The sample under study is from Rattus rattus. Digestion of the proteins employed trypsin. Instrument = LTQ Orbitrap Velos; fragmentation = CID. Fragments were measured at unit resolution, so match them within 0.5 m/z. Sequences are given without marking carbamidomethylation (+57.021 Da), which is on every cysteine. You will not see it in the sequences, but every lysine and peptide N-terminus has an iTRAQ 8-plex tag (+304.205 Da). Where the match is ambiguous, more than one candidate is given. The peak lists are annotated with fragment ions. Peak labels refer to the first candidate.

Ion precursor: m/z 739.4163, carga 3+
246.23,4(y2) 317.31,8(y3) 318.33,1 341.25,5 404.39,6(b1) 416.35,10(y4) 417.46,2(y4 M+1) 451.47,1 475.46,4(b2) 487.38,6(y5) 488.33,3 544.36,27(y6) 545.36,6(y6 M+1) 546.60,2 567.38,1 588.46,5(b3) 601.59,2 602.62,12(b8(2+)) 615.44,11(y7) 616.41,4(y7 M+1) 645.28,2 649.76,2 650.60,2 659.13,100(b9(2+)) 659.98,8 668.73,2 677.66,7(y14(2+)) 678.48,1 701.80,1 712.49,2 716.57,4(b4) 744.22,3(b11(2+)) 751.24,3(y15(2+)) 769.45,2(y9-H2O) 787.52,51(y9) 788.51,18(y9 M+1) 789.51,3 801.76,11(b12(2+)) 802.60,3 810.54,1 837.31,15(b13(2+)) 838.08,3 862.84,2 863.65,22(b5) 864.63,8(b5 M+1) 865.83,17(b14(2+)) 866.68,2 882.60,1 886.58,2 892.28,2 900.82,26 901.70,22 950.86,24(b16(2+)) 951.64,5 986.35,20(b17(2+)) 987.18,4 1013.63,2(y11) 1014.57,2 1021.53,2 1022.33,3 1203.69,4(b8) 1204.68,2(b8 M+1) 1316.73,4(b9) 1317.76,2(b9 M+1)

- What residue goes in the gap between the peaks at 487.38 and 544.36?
  The two peaks differ by 56.98; this matches glycine (G), residue mass 57.02.

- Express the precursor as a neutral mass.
  Result 2215.227 Da; calc: (m/z − 1.00728) × 3.

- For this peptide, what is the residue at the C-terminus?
  Residue: arginine (R).

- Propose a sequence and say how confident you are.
  1. VALQFPDQLLGDAGAVAAR (very high, 99%)